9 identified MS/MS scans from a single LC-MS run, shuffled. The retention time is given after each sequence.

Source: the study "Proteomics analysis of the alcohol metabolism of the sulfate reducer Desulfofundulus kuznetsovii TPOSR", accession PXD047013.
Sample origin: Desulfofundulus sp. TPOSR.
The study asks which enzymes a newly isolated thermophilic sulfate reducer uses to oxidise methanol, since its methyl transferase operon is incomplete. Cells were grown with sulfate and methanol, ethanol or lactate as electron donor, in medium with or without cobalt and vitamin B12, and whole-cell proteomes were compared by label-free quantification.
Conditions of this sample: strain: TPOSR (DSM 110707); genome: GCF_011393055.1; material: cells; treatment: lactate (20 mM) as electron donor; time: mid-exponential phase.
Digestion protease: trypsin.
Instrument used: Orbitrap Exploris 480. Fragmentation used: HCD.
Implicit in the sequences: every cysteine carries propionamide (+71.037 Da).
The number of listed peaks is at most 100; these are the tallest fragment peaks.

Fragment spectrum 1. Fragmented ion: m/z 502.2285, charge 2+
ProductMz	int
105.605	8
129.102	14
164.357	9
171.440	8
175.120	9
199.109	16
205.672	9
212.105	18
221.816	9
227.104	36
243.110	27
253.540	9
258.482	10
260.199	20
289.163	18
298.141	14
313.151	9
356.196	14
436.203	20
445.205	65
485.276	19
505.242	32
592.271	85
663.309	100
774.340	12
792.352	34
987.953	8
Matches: {"GGPEASSEGGR": "firm, 99%"}
Fragment matches: 175.120 y1+ | 199.109 PE-CO internal | 212.105 b3+ | 227.104 PE internal | 289.163 y3+ | 298.141 PEA internal | 436.203 y9-H2O++ | 445.205 y9++ | 505.242 y5+ | 592.271 y6+ | 663.309 y7+ | 774.340 y8-H2O+ | 792.352 y8+
Retention time: 7.1 min

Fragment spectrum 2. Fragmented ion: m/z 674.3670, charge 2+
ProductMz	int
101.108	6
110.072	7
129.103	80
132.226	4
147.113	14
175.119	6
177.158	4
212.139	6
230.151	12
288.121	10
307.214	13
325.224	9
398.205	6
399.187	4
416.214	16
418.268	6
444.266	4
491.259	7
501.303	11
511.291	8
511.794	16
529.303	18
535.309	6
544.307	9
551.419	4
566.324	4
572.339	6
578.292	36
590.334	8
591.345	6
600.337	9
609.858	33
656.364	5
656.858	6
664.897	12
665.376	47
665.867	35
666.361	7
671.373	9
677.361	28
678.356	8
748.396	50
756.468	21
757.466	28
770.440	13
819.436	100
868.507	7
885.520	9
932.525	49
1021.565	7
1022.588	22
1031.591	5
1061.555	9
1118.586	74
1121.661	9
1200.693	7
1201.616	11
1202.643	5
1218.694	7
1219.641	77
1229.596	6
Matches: {"KTGEIAAVSSTQR": "firm, 99%"}
Fragment matches: 101.108 a1+ | 175.119 y1+ | 212.139 b2-H2O+ | 230.151 b2+ | 288.121 TGE internal | 398.205 b4-H2O+ | 399.187 b4-NH3+ | 416.214 b4+ | 491.259 y4+ | 501.303 a5+ | 511.291 b5-H2O+ | 529.303 b5+ | 572.339 a6+ | 578.292 y5+ | 600.337 b6+ | 671.373 b7+ | 677.361 y6+ | 748.396 y7+ | 770.440 b8+ | 819.436 y8+ | 932.525 y9+ | 1061.555 y10+ | 1118.586 y11+ | 1201.616 y12-H2O+ | 1219.641 y12+
Retention time: 12.0 min

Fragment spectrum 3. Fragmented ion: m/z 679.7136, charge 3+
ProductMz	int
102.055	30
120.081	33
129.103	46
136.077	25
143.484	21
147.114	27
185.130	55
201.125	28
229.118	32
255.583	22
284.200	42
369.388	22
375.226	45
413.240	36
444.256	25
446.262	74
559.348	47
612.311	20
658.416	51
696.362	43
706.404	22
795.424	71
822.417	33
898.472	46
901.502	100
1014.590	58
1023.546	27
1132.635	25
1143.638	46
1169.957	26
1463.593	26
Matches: {"LAVEPGEVVEIDQVLAVEK": "firm, 99%"}
Fragment matches: 102.055 imm E | 129.103 y1-H2O+ | 147.114 y1+ | 185.130 b2+ | 201.125 VE-CO internal | 229.118 VE internal | 284.200 b3+ | 375.226 y3+ | 413.240 b4+ | 446.262 y4+ | 559.348 y5+ | 658.416 y6+ | 696.362 b7+ | 795.424 b8+ | 901.502 y8+ | 1014.590 y9+ | 1023.546 b10+ | 1143.638 y10+
Retention time: 42.0 min

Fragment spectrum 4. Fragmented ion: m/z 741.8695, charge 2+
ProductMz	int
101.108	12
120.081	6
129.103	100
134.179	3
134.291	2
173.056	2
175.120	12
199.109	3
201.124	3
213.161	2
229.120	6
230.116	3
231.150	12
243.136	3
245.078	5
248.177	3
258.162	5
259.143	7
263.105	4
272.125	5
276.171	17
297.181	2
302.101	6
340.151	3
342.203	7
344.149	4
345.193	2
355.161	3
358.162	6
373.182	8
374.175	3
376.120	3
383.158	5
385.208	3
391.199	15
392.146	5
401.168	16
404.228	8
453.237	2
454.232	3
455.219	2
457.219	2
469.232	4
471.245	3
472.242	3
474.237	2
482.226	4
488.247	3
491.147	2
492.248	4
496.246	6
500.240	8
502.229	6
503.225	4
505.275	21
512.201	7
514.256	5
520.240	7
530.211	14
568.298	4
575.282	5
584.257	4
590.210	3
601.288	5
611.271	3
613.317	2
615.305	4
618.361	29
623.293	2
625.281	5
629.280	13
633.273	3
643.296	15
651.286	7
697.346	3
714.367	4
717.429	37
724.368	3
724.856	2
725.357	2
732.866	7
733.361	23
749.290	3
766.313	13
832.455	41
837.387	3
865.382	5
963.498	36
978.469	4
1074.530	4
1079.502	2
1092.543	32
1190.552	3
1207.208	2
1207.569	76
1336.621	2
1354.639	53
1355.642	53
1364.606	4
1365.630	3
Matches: {"KFDEMDVLTQTR": "firm, 99%"}
Fragment matches: 101.108 a1+ | 120.081 imm F | 175.120 y1+ | 213.161 VL internal | 230.116 TQ internal | 245.078 DE internal | 248.177 a2+ | 258.162 b2-H2O+ | 259.143 b2-NH3+ | 263.105 FD internal | 276.171 b2+ | 374.175 b3-NH3+ | 376.120 DEM internal | 391.199 b3+ | 392.146 FDE internal | 404.228 y3+ | 488.247 y4-NH3+ | 491.147 DEMD internal | 492.248 a4+ | 502.229 b4-H2O+ | 505.275 y4+ | 520.240 b4+ | 618.361 y5+ | 623.293 a5+ | 633.273 b5-H2O+ | 651.286 b5+ | 717.429 y6+ | 732.866 precursor-H2O++ | 733.361 precursor-NH3++ | 749.290 b6-NH3+ | 766.313 b6+ | 832.455 y7+ | 837.387 a7+ | 865.382 b7+ | 963.498 y8+ | 978.469 b8+ | 1074.530 y9-H2O+ | 1092.543 y9+ | 1190.552 b10-NH3+ | 1207.569 b10+ | 1336.621 y11-H2O+ | 1354.639 y11+ | 1355.642 y11+ iso1
Retention time: 27.2 min

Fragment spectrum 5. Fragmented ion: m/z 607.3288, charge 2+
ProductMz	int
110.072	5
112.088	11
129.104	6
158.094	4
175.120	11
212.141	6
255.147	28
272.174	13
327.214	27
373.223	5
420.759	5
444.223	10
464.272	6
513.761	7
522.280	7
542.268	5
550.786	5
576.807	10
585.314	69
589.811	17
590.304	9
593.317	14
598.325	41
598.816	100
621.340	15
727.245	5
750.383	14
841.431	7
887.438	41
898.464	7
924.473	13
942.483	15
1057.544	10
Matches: {"LGRHETFTPR": "firm, 99%"}
Fragment matches: 110.072 imm H | 112.088 imm R-NH3 | 158.094 y1-NH3+ | 175.120 y1+ | 255.147 y2-NH3+ | 272.174 y2+ | 327.214 b3+ | 373.223 y3+ | 444.223 y7++ | 464.272 b4+ | 513.761 y8-NH3++ | 522.280 y8++ | 542.268 y9-NH3++ | 550.786 y9++ | 593.317 b5+ | 598.325 precursor-H2O++ | 598.816 precursor-NH3++ | 621.340 y5+ | 750.383 y6+ | 841.431 b7+ | 887.438 y7+ | 924.473 b8-H2O+ | 942.483 b8+
Retention time: 11.7 min

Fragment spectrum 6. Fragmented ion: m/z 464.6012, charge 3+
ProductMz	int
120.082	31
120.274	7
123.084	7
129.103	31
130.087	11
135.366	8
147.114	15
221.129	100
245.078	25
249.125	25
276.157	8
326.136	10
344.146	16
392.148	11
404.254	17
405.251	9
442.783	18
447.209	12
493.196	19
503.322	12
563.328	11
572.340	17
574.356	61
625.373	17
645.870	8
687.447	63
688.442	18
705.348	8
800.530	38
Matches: {"TFEDVLLAVKEK": "firm, 99%"}
Fragment matches: 120.082 imm F | 129.103 y1-H2O+ | 130.087 y1-NH3+ | 147.114 y1+ | 221.129 a2+ | 245.078 ED internal | 249.125 b2+ | 276.157 y2+ | 326.136 EDV-H2O internal | 344.146 EDV internal | 392.148 FED internal | 404.254 y3+ | 493.196 b4+ | 503.322 y4+ | 563.328 y10-H2O++ | 572.340 y10++ | 574.356 y5+ | 645.870 y11++ | 687.447 y6+ | 705.348 b6+ | 800.530 y7+
Retention time: 33.4 min

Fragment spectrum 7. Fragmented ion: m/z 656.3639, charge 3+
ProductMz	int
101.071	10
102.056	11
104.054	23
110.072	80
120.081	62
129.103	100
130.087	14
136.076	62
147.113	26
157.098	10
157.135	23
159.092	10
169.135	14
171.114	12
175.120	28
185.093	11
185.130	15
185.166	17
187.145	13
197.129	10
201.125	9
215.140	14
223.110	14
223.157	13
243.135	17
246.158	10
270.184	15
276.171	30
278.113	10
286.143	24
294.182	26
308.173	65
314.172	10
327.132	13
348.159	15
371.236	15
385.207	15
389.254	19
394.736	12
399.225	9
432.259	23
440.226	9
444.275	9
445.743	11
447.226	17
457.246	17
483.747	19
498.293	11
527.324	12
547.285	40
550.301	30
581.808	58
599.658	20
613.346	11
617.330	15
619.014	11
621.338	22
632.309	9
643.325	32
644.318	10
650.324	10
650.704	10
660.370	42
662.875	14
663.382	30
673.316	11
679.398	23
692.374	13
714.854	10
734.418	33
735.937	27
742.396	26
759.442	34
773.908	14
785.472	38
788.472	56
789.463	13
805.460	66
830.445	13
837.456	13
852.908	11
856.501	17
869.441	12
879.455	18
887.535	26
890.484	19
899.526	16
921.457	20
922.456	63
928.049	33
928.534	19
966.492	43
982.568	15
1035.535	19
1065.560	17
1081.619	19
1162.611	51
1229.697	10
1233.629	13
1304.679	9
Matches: {"LGHIELAAPVSHVWYFK": "good, 90%"}
Fragment matches: 102.056 imm E | 110.072 imm H | 120.081 imm F | 129.103 y1-H2O+ | 130.087 y1-NH3+ | 136.076 imm Y | 147.113 y1+ | 157.135 LA-CO internal | 159.092 imm W | 169.135 PV-CO internal | 171.114 b2+ | 185.130 LA internal | 197.129 PV internal | 215.140 IE-CO internal | 243.135 IE internal | 276.171 y2-H2O+ | 294.182 y2+ | 308.173 b3+ | 314.172 ELA internal | 385.207 ELAA internal | 440.226 y6++ | 457.246 y3+ | 483.747 y7++ | 550.301 b5+ | 581.808 y9++ | 599.658 y15+++ | 613.346 b12++ | 617.330 y10++ | 643.325 y4+ | 662.875 b13++ | 663.382 b6+ | 734.418 b7+ | 742.396 y5+ | 773.908 y13++ | 805.460 b8+ | 830.445 y14++ | 837.456 b15++ | 879.455 y6+ | 966.492 y7+ | 1065.560 y8+ | 1162.611 y9+ | 1304.679 y11+
Retention time: 33.8 min

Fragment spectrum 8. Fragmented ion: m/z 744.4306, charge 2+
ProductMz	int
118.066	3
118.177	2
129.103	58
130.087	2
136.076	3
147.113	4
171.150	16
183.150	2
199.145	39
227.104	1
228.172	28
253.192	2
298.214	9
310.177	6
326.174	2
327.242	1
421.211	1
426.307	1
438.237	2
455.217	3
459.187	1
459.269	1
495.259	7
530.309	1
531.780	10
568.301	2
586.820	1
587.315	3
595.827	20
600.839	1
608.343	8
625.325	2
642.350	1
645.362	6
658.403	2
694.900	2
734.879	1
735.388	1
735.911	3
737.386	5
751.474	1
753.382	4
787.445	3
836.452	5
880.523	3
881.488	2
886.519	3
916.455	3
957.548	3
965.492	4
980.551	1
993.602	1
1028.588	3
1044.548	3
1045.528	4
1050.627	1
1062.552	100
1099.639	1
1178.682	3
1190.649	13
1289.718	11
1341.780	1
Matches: {"VVVKPEVELGQYK": "firm, 99%"}
Fragment matches: 129.103 y1-H2O+ | 130.087 y1-NH3+ | 136.076 imm Y | 147.113 y1+ | 171.150 a2+ | 199.145 b2+ | 227.104 PE internal | 228.172 VK internal | 298.214 b3+ | 310.177 y2+ | 326.174 PEV internal | 327.242 VVK internal | 421.211 y3-NH3+ | 426.307 b4+ | 438.237 y3+ | 455.217 PEVE internal | 495.259 y4+ | 531.780 y9++ | 568.301 PEVEL internal | 586.820 y10-H2O++ | 587.315 y10-NH3++ | 595.827 y10++ | 608.343 y5+ | 625.325 PEVELG internal | 645.362 y11++ | 694.900 y12++ | 735.911 precursor-NH3++ | 737.386 y6+ | 751.474 b7+ | 836.452 y7+ | 880.523 b8+ | 965.492 y8+ | 993.602 b9+ | 1044.548 y9-H2O+ | 1045.528 y9-NH3+ | 1050.627 b10+ | 1062.552 y9+ | 1178.682 b11+ | 1190.649 y10+ | 1289.718 y11+
Retention time: 23.1 min

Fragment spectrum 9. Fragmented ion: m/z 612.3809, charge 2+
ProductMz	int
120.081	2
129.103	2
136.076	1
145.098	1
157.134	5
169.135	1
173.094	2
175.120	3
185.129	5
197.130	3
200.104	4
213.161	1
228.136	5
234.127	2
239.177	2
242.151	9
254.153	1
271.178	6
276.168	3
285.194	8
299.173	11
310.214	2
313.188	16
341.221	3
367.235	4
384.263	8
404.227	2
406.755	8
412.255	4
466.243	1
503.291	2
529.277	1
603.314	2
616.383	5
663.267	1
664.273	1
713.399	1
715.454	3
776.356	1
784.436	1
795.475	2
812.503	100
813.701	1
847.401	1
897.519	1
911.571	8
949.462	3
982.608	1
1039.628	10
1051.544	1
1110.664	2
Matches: {"LAGAVPVIVQTR": "firm, 99%"}
Fragment matches: 157.134 a2+ | 169.135 VP-CO internal | 175.120 y1+ | 185.129 b2+ | 197.130 VP internal | 200.104 AGA internal | 213.161 VI internal | 228.136 VQ internal | 242.151 b3+ | 276.168 y2+ | 285.194 a4+ | 299.173 AGAV internal | 310.214 PVI internal | 313.188 b4+ | 341.221 IVQ internal | 367.235 AVPV internal | 384.263 a5+ | 404.227 y3+ | 406.755 y7++ | 412.255 b5+ | 503.291 y4+ | 616.383 y5+ | 715.454 y6+ | 795.475 y7-NH3+ | 812.503 y7+ | 911.571 y8+ | 982.608 y9+ | 1039.628 y10+ | 1110.664 y11+
Retention time: 25.6 min